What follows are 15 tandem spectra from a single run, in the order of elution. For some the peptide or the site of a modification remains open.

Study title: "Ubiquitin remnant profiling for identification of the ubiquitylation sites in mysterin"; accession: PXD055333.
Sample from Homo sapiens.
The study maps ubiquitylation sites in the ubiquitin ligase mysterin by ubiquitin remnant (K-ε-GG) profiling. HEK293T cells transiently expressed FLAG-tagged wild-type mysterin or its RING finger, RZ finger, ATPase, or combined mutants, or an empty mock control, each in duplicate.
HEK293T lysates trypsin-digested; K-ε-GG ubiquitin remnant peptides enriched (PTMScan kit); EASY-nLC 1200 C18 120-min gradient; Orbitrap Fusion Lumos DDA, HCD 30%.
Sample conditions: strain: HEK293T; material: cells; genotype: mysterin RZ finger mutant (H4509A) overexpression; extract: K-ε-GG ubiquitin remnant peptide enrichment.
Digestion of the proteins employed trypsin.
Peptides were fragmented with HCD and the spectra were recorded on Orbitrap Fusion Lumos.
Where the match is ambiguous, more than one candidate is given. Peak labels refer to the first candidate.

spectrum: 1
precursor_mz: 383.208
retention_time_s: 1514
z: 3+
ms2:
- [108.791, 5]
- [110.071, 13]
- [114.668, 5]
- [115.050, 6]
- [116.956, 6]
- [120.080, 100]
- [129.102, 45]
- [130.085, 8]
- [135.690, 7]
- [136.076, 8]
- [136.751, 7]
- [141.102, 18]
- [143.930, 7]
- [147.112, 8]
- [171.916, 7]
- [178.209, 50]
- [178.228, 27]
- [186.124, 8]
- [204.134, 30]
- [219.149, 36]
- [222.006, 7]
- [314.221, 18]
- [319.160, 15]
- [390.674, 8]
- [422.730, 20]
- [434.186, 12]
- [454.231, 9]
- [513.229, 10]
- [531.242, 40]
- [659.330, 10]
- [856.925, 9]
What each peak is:
- 147.112: y1 +K
- 204.134: y2 +G
- 319.160: y3 +D
- 434.186: y4 +D
- 531.242: y5 +P
- 659.330: y6 +K
- 129.102: y1-H2O
- 130.085: y1-NH3
- 186.124: y2-H2O
- 513.229: y5-H2O
- 219.149: a2
- 120.080: immonium F
Proposed sequence: FVK(gg)KPDDGK
Match probability: 0.80
Runners-up: FVKK(gg)PDDGK (0.20)
Protein's organism: Homo sapiens

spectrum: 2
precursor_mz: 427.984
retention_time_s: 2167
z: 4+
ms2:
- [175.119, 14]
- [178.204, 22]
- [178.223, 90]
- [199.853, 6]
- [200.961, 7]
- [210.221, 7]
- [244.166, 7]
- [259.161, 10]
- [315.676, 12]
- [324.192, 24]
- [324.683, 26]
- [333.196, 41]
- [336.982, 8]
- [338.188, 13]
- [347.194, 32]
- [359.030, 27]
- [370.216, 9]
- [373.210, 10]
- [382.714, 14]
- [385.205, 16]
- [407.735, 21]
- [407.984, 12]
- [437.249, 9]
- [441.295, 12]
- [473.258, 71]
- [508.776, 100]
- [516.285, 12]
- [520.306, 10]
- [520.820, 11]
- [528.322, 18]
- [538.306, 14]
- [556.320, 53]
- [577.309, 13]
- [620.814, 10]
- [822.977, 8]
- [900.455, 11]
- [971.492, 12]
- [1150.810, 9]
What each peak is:
- 175.119: y1 +R
- 347.194: y7 2+
- 382.714: y8 2+ +A
- 577.309: b6
Proposed sequence: EGPPPVLASPAGHLPGGR
Match probability: 0.60
Runners-up: none of these (0.40)

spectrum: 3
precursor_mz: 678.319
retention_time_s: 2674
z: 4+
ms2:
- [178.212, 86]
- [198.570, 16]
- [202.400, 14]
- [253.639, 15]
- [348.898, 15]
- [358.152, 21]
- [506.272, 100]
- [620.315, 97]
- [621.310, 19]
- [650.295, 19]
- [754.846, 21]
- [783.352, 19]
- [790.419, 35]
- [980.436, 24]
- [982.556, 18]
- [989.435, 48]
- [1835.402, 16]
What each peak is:
- 506.272: y4
- 253.639: y4 2+
- 620.315: y5 +N
- 790.419: y7 +GI
- 358.152: b3 +GYH
- 754.846: b13 2+
- 989.435: b20 2+
- 621.310: y14-H2O 2+
- 980.436: b20-H2O 2+
Proposed sequence: GYHC(cam)TAHK(gg)EVGPGPGGGGSGINPAYR
Match probability: 0.60
Runners-up: none of these (0.40)

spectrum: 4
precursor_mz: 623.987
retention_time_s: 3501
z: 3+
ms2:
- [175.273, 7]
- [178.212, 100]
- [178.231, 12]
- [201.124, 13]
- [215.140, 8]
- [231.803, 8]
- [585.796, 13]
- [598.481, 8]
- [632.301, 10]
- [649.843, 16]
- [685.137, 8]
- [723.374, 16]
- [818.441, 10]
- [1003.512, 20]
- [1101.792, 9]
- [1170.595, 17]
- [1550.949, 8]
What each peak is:
- 632.301: y5
- 1170.595: y9
- 585.796: y9 2+
- 649.843: y10 2+ +K
- 723.374: y11 2+ +F
Proposed sequence: (pyro)-QEALFKPQAK(gg)DDINR
Match probability: 0.90
Runners-up: none
Theoretical neutral mass: 1868.9381 Da | Protein's organism: Homo sapiens | Order taken from the database: Q1-L4, P7-K10, D11-R15

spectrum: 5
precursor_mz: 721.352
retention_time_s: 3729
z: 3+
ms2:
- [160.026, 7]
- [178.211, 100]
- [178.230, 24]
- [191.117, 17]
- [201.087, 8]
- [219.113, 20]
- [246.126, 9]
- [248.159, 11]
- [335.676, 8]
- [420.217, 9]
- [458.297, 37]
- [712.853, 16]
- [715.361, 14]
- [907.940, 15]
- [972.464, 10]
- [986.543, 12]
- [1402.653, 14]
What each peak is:
- 248.159: y2 +TK
- 458.297: y4 +PI
- 420.217: y7 2+ +HED
- 1402.653: y12
- 907.940: y15 2+ +GK(gg)L
- 972.464: y16 2+ +E
- 219.113: b2 +FA
- 191.117: a2
- 715.361: precursor-H2O 3+
- 201.087: internal-AE
Proposed sequence: FAEGK(gg)LFEETGHEDPITK
Match probability: 0.90
Runners-up: none
Theoretical neutral mass: 2161.0328 Da | Protein's organism: Homo sapiens | Order taken from the database: F1-A2, G4-L6, F7-G11, H12-D14, P15-I16, T17-K18

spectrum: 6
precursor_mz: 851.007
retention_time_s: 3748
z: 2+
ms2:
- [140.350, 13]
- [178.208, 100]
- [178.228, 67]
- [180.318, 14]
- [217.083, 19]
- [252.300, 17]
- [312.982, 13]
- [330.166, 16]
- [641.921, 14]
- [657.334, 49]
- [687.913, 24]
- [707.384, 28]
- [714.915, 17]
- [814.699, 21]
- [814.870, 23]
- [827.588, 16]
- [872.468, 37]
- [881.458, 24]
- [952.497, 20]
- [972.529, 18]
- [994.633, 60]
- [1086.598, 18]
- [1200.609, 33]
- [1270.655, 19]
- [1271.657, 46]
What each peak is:
- 994.633: y10
- 707.384: b5
Proposed sequence: DIVHK(gg)PGPIVLTVAK
Match probability: 0.60
Runners-up: none of these (0.40)

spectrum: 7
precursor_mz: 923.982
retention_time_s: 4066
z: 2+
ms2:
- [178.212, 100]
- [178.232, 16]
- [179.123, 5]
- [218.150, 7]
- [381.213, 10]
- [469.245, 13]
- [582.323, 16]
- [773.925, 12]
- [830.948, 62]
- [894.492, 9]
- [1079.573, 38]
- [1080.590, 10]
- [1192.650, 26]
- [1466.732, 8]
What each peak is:
- 218.150: y2 +AK
- 381.213: y3 +Y
- 894.492: y8
- 1079.573: y10 +GQ
- 1192.650: y11 +L
- 830.948: y14 2+ +PEK(gg)
- 582.323: internal-PEK(gg)L
Proposed sequence: GEPEK(gg)LGQALTEVYAK
Match probability: 0.90
Runners-up: none
Theoretical neutral mass: 1845.9472 Da | Protein's organism: Homo sapiens | Order taken from the database: G1-E2, P3-K5, G7-Q8, A9-V13, A15-K16

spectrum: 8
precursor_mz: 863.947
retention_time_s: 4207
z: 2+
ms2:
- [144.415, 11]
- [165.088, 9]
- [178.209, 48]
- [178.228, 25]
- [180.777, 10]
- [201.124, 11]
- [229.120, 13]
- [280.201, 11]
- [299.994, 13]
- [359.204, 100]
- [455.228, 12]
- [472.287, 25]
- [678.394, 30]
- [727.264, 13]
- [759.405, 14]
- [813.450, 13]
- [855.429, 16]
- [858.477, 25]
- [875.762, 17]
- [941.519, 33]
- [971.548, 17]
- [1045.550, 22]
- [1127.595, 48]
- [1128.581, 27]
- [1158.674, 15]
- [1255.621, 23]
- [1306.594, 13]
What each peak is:
- 359.204: y3 +PSR
- 472.287: y4 +L
- 813.450: y7 +NNL
- 941.519: y8 +Q
- 1127.595: y9 +W
- 229.120: b2 +DL
- 1255.621: b9
- 201.124: a2
- 855.429: precursor-NH3 2+
Proposed sequence: DLEK(gg)WQNNLLPSR
Match probability: 0.99
Runners-up: none
Theoretical neutral mass: 1725.8798 Da | Protein's organism: Homo sapiens | Order taken from the database: D1-L2, E3-K4, N7-L9, P11-R13

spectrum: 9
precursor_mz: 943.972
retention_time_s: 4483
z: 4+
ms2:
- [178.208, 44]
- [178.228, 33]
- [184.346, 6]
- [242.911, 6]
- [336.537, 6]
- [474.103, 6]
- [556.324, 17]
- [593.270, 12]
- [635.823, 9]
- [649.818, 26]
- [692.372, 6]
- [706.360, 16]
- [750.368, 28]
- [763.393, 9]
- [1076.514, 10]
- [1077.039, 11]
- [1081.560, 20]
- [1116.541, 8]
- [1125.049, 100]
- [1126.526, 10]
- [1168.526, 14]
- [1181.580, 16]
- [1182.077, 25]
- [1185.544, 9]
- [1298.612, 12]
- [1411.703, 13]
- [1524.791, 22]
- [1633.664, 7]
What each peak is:
- 556.324: y5
- 1081.560: y10
- 1076.514: y20 2+
- 1125.049: y21 2+ +P
- 750.368: y21 3+
- 1181.580: y22 2+ +I
- 1185.544: b10
- 593.270: b10 2+
- 1298.612: b11 +L
- 649.818: b11 2+
- 1411.703: b12 +I
- 706.360: b12 2+
- 1524.791: b13 +I
- 692.372: b19 3+
- 1116.541: y21-NH3 2+
- 1168.526: b10-NH3
- 1182.077: y22 2+ M+1
Proposed sequence: K(gg)DEPKSGEEALIIPPDAVAVDC(cam)KDPDDVVPVGQR
Match probability: 0.40
Runners-up: KDEPK(gg)SGEEALIIPPDAVAVDC(cam)KDPDDVVPVGQR (0.20); none of these (0.40)

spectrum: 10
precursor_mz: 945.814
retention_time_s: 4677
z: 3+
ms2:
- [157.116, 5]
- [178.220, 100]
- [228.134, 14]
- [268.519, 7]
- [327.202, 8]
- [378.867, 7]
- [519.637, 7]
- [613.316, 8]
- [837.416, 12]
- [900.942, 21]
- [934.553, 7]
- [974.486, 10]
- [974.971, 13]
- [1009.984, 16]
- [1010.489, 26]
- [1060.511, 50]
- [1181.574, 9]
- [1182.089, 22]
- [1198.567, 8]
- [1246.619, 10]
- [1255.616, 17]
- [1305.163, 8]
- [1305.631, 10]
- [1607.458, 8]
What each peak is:
- 900.942: y16 2+
- 974.486: y17 2+ +F
- 1009.984: y18 2+ +A
- 1060.511: y19 2+ +T
- 1181.574: y20 2+ +K(gg)
- 228.134: b2 +IN
- 327.202: b3 +V
- 1246.619: y21-NH3 2+
- 1010.489: y18 2+ M+1
Proposed sequence: INVFK(gg)TAFSENEDDESRPAVALIR
Match probability: 0.90
Runners-up: none
Theoretical neutral mass: 2834.4199 Da | Protein's organism: Homo sapiens | Order taken from the database: I1-N2, S9-R24

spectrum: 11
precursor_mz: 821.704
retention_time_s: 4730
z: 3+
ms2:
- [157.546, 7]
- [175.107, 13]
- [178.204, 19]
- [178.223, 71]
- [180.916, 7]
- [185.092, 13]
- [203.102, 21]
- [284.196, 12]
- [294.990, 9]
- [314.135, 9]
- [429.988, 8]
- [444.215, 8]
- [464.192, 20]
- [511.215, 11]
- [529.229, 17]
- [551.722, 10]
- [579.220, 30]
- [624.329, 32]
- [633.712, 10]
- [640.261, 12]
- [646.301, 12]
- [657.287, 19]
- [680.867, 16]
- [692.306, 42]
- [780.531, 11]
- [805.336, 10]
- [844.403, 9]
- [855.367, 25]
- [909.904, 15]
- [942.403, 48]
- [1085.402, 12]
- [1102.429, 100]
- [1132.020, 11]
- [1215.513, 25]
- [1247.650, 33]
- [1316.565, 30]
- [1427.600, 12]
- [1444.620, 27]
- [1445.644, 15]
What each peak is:
- 464.192: y3 +C(cam)ER
- 579.220: y4 +D
- 692.306: y5 +L
- 855.367: y6 +Y
- 942.403: y7 +S
- 1102.429: y8 +C(cam)
- 551.722: y8 2+
- 1215.513: y9 +I
- 1316.565: y10 +T
- 1444.620: y11 +Q
- 203.102: b2 +TT
- 646.301: b6
- 1085.402: y8-NH3
- 1427.600: y11-NH3
- 185.092: b2-H2O
- 314.135: b3-H2O
- 175.107: a2
Proposed sequence: TTESNIMK(gg)QTIC(cam)SYLDC(cam)ER
Match probability: 0.99
Runners-up: none
Theoretical neutral mass: 2462.0876 Da | Protein's organism: Homo sapiens | Order taken from the database: E3-I6, M7-K8, C17-R19

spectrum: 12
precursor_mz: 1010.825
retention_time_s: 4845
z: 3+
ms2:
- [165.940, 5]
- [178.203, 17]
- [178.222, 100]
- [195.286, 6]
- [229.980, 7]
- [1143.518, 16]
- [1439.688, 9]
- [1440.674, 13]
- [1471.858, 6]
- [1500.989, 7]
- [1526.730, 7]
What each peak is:
- 1143.518: y10
- 1439.688: y13 +PAQ
- 1526.730: y14 +S
Proposed sequence: K(gg)QGQSGIISC(cam)IAFSPAQPLYAC(cam)GSYGR
Match probability: 0.60
Runners-up: none of these (0.40)

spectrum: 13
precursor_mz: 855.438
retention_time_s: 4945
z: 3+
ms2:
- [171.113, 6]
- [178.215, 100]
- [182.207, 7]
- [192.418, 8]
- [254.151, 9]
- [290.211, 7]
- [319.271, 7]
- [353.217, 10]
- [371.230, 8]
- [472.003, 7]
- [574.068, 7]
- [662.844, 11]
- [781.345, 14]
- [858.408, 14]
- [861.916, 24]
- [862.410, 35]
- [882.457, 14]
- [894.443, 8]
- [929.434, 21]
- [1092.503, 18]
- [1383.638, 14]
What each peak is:
- 858.408: y6
- 929.434: y7 +A
- 1092.503: y8 +Y
- 1383.638: y10 +YQ
- 861.916: y12 2+ +PK(gg)
- 371.230: b4
- 254.151: b3-H2O
- 353.217: b4-H2O
- 862.410: y12 2+ M+1
Proposed sequence: IASVLGISTPK(gg)YQYAIDEYYR
Match probability: 0.90
Runners-up: none
Theoretical neutral mass: 2563.2959 Da | Protein's organism: Homo sapiens | Order taken from the database: I1-V4, L5-T9, P10-K11, Y12-Q13, I16-R21

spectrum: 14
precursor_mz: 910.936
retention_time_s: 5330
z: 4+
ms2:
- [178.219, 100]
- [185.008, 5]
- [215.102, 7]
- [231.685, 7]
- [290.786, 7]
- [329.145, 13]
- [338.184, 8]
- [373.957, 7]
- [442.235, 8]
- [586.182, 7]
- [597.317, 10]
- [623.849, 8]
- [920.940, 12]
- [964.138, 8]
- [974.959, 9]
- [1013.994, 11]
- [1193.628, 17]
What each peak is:
- 1193.628: y11
- 597.317: y11 2+
- 215.102: b2 +DV
- 329.145: b3 +N
- 338.184: internal-HTV
Proposed sequence: DVNLASC(cam)AADGSVK(gg)LWSLDSDEPVADIEGHTVR
Match probability: 0.60
Runners-up: none of these (0.40)

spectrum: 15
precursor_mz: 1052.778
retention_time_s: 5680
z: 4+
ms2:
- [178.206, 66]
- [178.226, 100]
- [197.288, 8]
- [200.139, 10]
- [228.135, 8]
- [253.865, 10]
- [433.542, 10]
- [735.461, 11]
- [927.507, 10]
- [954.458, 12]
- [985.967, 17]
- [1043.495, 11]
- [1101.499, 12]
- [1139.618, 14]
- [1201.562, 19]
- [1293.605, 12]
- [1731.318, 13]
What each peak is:
- 985.967: y15 2+
- 1043.495: y16 2+ +D
- 1293.605: y21 2+
- 228.135: b2 +NI
- 1139.618: b10
- 200.139: a2
Proposed sequence: NIILEEGKEILVGDVGQTVDDPYATFVK(gg)M(ox)LPDKDC(cam)R
Match probability: 0.40
Runners-up: NIILEEGKEILVGDVGQTVDDPYATFVKM(ox)LPDK(gg)DC(cam)R (0.20); none of these (0.40)